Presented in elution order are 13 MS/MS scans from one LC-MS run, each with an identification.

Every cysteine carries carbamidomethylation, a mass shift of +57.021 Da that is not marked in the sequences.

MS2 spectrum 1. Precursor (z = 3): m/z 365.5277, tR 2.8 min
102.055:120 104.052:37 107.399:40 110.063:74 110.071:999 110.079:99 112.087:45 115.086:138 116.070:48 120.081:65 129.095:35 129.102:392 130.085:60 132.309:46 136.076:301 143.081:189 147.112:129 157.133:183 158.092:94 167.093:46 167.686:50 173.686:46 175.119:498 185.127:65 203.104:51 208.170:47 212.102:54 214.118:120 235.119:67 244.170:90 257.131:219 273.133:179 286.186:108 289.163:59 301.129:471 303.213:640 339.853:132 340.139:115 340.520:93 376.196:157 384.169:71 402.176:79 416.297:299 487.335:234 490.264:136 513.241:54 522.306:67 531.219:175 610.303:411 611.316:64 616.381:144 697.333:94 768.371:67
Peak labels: [(175.119, "y1"), (289.163, "y3"), (376.196, "y4"), (257.131, "y5^2"), (610.303, "y6"), (697.333, "y7"), (768.371, "y8"), (185.127, "b2"), (158.092, "y1-NH3"), (157.133, "a2"), (214.118, "internal AAA"), (110.071, "imm H"), (112.087, "imm R-NH3")]
Potential peptides:
1. LAAAASPHSGGR (confidence 0.99)

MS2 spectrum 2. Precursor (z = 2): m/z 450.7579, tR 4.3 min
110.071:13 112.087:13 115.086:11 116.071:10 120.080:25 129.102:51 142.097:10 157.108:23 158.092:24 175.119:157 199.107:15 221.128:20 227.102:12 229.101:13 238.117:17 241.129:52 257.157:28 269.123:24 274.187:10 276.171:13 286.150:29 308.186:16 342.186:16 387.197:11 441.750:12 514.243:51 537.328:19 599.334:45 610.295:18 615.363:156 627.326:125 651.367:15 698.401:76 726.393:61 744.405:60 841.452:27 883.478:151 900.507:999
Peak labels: [(175.119, "y1"), (274.187, "y2"), (615.363, "y5"), (308.186, "y5^2"), (744.405, "y6"), (286.150, "b2"), (514.243, "b4"), (627.326, "b5"), (726.393, "b6"), (157.108, "y1-H2O"), (158.092, "y1-NH3"), (257.157, "y2-NH3"), (269.123, "b2-NH3"), (610.295, "b5-NH3"), (599.334, "a5"), (698.401, "a6"), (441.750, "precursor-H2O^2"), (900.507, "precursor"), (342.186, "internal PML"), (112.087, "imm R-NH3")]
Potential peptides:
1. REPMLVR (confidence 0.99)

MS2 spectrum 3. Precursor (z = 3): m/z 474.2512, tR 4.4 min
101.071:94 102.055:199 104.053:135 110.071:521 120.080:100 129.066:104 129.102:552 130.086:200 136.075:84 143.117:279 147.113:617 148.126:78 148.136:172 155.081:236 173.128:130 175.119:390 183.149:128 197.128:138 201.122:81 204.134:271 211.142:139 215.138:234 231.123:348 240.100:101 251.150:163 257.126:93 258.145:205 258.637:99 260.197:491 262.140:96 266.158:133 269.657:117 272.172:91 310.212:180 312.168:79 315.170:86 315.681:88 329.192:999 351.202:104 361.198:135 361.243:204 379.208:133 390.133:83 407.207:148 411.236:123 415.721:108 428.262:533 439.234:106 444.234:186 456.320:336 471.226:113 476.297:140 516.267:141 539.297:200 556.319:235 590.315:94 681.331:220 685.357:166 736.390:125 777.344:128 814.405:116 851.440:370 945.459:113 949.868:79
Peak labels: [(175.119, "y1"), (272.172, "y2"), (329.192, "y3"), (428.262, "y4"), (556.319, "y5"), (685.357, "y6"), (814.405, "y7"), (945.459, "y8"), (266.158, "b2"), (476.297, "b4"), (736.390, "b6"), (312.168, "y3-NH3"), (411.236, "y4-NH3"), (539.297, "y5-NH3"), (590.315, "b5-NH3"), (390.133, "internal MEE"), (471.226, "internal PLME"), (101.071, "imm Q"), (102.055, "imm E"), (104.053, "imm M"), (110.071, "imm H")]
Potential peptides:
1. KHPLMEEQVGPR (confidence 0.99)

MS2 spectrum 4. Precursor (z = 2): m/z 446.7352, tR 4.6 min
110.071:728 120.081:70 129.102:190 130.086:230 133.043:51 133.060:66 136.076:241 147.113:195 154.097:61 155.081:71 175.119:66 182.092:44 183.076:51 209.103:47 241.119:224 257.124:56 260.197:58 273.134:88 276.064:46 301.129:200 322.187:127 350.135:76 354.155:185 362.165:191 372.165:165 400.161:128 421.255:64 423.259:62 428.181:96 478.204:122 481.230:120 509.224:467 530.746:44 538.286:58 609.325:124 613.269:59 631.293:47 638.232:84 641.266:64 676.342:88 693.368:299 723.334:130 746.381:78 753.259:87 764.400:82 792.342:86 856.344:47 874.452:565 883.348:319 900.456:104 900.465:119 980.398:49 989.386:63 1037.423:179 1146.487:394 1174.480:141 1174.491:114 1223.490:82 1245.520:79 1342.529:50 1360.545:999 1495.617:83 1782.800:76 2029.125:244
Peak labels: [(175.119, "y1"), (322.187, "y2"), (421.255, "y3"), (693.368, "y6"), (764.400, "y7"), (257.124, "b3"), (676.342, "y6-NH3"), (182.092, "b2-H2O"), (183.076, "b2-NH3"), (120.081, "imm F")]
Potential peptides:
1. QAGQSVFR (confidence 0.90)

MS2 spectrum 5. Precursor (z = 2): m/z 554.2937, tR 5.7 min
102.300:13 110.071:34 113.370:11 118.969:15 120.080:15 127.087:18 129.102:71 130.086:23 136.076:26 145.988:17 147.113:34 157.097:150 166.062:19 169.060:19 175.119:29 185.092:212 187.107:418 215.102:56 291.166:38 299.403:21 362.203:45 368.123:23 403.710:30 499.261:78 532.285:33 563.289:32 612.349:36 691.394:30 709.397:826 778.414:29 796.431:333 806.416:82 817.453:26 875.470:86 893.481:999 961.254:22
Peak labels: [(147.113, "y1"), (291.166, "y3"), (362.203, "y4"), (499.261, "y5"), (612.349, "y6"), (709.397, "y7"), (796.431, "y8"), (893.481, "y9"), (215.102, "b2"), (129.102, "y1-H2O"), (130.086, "y1-NH3"), (691.394, "y7-H2O"), (778.414, "y8-H2O"), (875.470, "y9-H2O"), (187.107, "a2"), (157.097, "internal PS-CO"), (185.092, "internal PS"), (532.285, "internal PSPLH"), (563.289, "internal PLHAGS"), (110.071, "imm H")]
Potential peptides:
1. DVPSPLHAGSK (confidence 0.99)

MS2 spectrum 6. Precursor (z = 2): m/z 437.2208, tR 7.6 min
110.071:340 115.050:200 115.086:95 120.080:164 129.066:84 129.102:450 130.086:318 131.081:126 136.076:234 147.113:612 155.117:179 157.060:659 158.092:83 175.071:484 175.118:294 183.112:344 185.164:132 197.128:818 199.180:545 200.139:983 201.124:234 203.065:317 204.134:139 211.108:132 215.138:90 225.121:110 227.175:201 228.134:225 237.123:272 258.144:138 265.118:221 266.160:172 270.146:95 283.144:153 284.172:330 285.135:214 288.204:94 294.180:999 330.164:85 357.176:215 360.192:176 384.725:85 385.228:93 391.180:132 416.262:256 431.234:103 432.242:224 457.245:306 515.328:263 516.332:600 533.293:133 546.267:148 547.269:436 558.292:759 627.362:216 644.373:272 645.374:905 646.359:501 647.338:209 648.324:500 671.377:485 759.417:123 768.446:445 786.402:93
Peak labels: [(147.113, "y1"), (294.180, "y2"), (457.245, "y3"), (558.292, "y4"), (671.377, "y5"), (786.402, "y6"), (203.065, "b2"), (129.102, "y1-H2O"), (130.086, "y1-NH3"), (175.071, "a2"), (330.164, "internal DIT"), (120.080, "imm F"), (136.076, "imm Y")]
Potential peptides:
1. SDITYFK (confidence 0.99)

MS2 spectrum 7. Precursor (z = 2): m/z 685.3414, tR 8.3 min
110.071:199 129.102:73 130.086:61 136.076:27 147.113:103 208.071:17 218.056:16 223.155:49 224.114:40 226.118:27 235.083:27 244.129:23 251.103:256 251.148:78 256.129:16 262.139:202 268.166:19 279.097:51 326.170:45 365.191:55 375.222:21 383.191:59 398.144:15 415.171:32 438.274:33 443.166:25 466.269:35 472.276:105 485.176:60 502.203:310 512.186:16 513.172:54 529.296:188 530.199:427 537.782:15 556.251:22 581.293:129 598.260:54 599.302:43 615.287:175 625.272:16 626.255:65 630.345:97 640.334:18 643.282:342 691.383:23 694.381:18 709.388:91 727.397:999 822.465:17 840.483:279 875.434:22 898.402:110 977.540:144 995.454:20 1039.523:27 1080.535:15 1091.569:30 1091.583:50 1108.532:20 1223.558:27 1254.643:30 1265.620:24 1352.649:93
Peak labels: [(147.113, "y1"), (262.139, "y2"), (375.222, "y3"), (472.276, "y4"), (529.296, "y5"), (630.345, "y6"), (727.397, "y7"), (840.483, "y8"), (977.540, "y9"), (1091.583, "y10"), (1254.643, "y11"), (279.097, "b2"), (530.199, "b4"), (643.282, "b5"), (898.402, "b8"), (995.454, "b9"), (1108.532, "b10"), (1223.558, "b11"), (129.102, "y1-H2O"), (130.086, "y1-NH3"), (244.129, "y2-H2O"), (709.388, "y7-H2O"), (822.465, "y8-H2O"), (537.782, "y10-NH3^2"), (512.186, "b4-H2O"), (513.172, "b4-NH3"), (625.272, "b5-H2O"), (626.255, "b5-NH3"), (251.103, "a2"), (502.203, "a4"), (615.287, "a5"), (223.155, "internal HL-CO"), (251.148, "internal HL"), (256.129, "internal PTG"), (268.166, "internal GPL"), (326.170, "internal PLD"), (365.191, "internal NHL"), (383.191, "internal GPLD"), (415.171, "internal YNH"), (466.269, "internal PTGPL"), (581.293, "internal PTGPLD"), (110.071, "imm H"), (136.076, "imm Y")]
Potential peptides:
1. DYNHLPTGPLDK (confidence 0.99)

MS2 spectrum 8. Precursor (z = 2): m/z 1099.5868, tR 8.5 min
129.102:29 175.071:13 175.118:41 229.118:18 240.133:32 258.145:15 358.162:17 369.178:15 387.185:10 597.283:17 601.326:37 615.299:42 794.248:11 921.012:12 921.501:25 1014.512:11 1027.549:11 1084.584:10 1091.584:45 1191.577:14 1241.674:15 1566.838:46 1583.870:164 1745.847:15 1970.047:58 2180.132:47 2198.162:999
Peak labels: [(175.118, "y1"), (601.326, "y5"), (1583.870, "y14"), (921.012, "y16^2"), (1970.047, "y17"), (229.118, "b2"), (358.162, "b3"), (615.299, "b5"), (1027.549, "y9-NH3"), (1241.674, "y11-NH3"), (1566.838, "y14-NH3"), (597.283, "b5-H2O"), (2198.162, "precursor"), (369.178, "internal EEK-H2O"), (387.185, "internal EEK")]
Potential peptides:
1. VEEKEPEVTISSIRPISER (confidence 0.90)

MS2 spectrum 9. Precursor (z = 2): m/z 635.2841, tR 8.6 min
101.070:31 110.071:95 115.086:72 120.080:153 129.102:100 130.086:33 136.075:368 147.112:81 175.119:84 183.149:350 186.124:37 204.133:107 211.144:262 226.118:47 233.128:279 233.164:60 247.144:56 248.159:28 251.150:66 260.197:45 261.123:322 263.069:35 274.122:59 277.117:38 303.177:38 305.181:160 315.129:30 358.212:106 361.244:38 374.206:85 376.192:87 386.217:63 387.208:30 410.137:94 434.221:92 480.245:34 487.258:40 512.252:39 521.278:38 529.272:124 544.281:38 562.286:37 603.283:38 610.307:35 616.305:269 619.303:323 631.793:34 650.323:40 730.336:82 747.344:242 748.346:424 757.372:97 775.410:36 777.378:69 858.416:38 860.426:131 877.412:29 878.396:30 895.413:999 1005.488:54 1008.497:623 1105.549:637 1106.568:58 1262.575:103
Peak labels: [(175.119, "y1"), (303.177, "y3"), (529.272, "y5"), (616.305, "y6"), (747.344, "y7"), (860.426, "y8"), (410.137, "b3"), (603.283, "precursor-CH4SO^2"), (120.080, "imm F")]
Potential peptides:
1. FDM[Oxidation]LMSPEGAR (confidence 0.90)

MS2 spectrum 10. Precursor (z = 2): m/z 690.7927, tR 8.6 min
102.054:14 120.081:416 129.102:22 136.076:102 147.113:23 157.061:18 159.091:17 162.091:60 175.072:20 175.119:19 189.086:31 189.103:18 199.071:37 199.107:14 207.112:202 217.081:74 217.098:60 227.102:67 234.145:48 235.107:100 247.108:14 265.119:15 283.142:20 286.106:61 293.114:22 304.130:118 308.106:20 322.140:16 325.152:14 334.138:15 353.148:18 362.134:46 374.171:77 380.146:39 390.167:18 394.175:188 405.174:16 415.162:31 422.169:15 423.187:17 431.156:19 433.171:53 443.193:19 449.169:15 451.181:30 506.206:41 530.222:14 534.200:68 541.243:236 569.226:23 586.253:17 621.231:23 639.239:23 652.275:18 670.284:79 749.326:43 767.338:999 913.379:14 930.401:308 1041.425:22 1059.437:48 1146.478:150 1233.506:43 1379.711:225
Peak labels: [(147.113, "y1"), (234.145, "y2"), (394.175, "y3"), (541.243, "y4"), (670.284, "y5"), (767.338, "y6"), (930.401, "y7"), (1059.437, "y8"), (530.222, "y8^2"), (1146.478, "y9"), (1233.506, "y10"), (235.107, "b2"), (322.140, "b3"), (451.181, "b4"), (129.102, "y1-H2O"), (652.275, "y5-H2O"), (749.326, "y6-H2O"), (913.379, "y7-NH3"), (1041.425, "y8-H2O"), (217.098, "b2-H2O"), (304.130, "b3-H2O"), (433.171, "b4-H2O"), (207.112, "a2"), (423.187, "a4"), (157.061, "internal SS-H2O"), (175.072, "internal SS"), (189.086, "internal SE-CO"), (199.071, "internal SE-H2O"), (199.107, "internal PE-CO"), (217.081, "internal SE"), (227.102, "internal PE"), (265.119, "internal EY-CO"), (293.114, "internal EY"), (308.106, "internal FC"), (362.134, "internal SEY-H2O"), (374.171, "internal PEF"), (380.146, "internal SEY"), (390.167, "internal EYP"), (534.200, "internal PEFC"), (621.231, "internal PEFCS"), (102.054, "imm E"), (120.081, "imm F"), (136.076, "imm Y")]
Potential peptides:
1. FSSEYPEFCSK (confidence 0.99)

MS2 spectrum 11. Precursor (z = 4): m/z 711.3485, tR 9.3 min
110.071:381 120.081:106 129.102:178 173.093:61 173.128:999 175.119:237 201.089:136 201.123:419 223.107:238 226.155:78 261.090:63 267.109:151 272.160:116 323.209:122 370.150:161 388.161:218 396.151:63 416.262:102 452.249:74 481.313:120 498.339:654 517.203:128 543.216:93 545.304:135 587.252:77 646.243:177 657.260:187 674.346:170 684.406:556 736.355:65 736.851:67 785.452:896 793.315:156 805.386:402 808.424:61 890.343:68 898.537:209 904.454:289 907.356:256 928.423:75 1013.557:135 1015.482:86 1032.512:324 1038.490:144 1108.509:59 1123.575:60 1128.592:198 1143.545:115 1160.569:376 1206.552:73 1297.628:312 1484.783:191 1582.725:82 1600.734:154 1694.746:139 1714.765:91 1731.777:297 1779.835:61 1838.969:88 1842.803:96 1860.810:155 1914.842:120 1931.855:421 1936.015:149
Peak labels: [(175.119, "y1"), (498.339, "y4"), (684.406, "y6"), (785.452, "y7"), (898.537, "y8"), (1013.557, "y9"), (1128.592, "y10"), (1484.783, "y13"), (1838.969, "y16"), (1936.015, "y17"), (388.161, "b3"), (517.203, "b4"), (646.243, "b5"), (793.315, "b6"), (907.356, "b7"), (1714.765, "b14"), (1108.509, "b19^2"), (481.313, "y4-NH3"), (370.150, "b3-H2O"), (890.343, "b7-NH3"), (223.107, "a2"), (226.155, "internal PK"), (267.109, "internal HE"), (272.160, "internal ITG"), (323.209, "internal PPK"), (396.151, "internal HEE"), (452.249, "internal PPKE"), (543.216, "internal HEEF"), (587.252, "internal PMKDD"), (110.071, "imm H"), (120.081, "imm F")]
Potential peptides:
1. SYHEEFNPPKEPMKDDITGEPLIR (confidence 0.99)

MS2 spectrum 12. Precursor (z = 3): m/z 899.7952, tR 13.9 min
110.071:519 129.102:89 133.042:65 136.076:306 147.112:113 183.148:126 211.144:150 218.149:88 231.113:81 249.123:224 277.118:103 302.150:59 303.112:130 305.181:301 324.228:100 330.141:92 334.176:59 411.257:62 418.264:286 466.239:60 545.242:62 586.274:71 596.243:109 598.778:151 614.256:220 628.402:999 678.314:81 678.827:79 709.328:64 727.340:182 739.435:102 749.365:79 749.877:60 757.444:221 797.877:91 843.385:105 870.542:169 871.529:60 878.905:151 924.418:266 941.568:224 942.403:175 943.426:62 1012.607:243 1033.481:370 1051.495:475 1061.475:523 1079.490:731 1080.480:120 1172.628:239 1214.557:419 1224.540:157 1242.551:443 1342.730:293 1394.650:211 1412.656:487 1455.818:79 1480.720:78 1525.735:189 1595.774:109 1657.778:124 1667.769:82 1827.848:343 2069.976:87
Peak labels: [(147.112, "y1"), (218.149, "y2"), (305.181, "y3"), (418.264, "y4"), (628.402, "y6"), (757.444, "y7"), (941.568, "y9"), (1012.607, "y10"), (1172.628, "y11"), (1342.730, "y13"), (1455.818, "y14"), (277.118, "b2"), (614.256, "b5"), (727.340, "b6"), (1079.490, "b9"), (1242.551, "b10"), (678.314, "b11^2"), (1412.656, "b12"), (1525.735, "b13"), (843.385, "b14^2"), (878.905, "b15^2"), (1827.848, "b16"), (2069.976, "b18"), (129.102, "y1-H2O"), (739.435, "y7-H2O"), (330.141, "b3-H2O"), (596.243, "b5-H2O"), (709.328, "b6-H2O"), (924.418, "b8-H2O"), (1061.475, "b9-H2O"), (1224.540, "b10-H2O"), (1394.650, "b12-H2O"), (1667.769, "b14-H2O"), (249.123, "a2"), (1051.495, "a9"), (1214.557, "a10"), (183.148, "internal PI-CO"), (211.144, "internal PI"), (303.112, "internal CAA"), (324.228, "internal PIL"), (334.176, "internal YLG"), (411.257, "internal PILS"), (466.239, "internal HITN"), (110.071, "imm H"), (133.042, "imm C(cam)"), (136.076, "imm Y")]
Potential peptides:
1. EFAEHITNHYLGLCAALEPILSAK (confidence 0.99)

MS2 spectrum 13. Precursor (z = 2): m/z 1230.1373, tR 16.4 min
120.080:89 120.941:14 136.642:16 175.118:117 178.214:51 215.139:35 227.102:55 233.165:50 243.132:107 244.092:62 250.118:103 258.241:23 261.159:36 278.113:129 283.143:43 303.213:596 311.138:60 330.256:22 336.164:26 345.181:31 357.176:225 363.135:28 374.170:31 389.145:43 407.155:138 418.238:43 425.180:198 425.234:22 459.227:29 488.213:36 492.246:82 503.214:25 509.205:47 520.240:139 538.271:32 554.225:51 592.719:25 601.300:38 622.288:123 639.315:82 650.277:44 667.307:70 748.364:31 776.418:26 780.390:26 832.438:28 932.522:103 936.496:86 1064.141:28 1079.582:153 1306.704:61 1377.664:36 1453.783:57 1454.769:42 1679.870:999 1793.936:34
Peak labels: [(175.118, "y1"), (303.213, "y2"), (418.238, "y3"), (932.522, "y8"), (1079.582, "y9"), (1306.704, "y11"), (1453.783, "y12"), (1679.870, "y14"), (243.132, "b2"), (357.176, "b3"), (520.240, "b4"), (667.307, "b5"), (780.390, "b6"), (503.214, "b4-NH3"), (650.277, "b5-NH3"), (215.139, "a2"), (492.246, "a4"), (639.315, "a5"), (227.102, "internal PE"), (233.165, "internal FI-CO"), (244.092, "internal EN"), (250.118, "internal NY-CO"), (261.159, "internal FI"), (278.113, "internal NY"), (283.143, "internal YF-CO"), (311.138, "internal YF"), (374.170, "internal PEF"), (389.145, "internal ENY-H2O"), (407.155, "internal ENY"), (425.180, "internal NYF"), (488.213, "internal PEFN"), (554.225, "internal ENYF"), (601.300, "internal PEFNL"), (748.364, "internal PEFNLF"), (120.080, "imm F")]
Potential peptides:
1. LENYFIPEFNLFSSNLIDKR (confidence 0.99)

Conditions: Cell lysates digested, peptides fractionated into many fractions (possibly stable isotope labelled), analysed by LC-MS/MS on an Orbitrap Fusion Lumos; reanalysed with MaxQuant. Sample conditions: material: cells. Proteins were cut into peptides with trypsin. Measured on Orbitrap Fusion Lumos.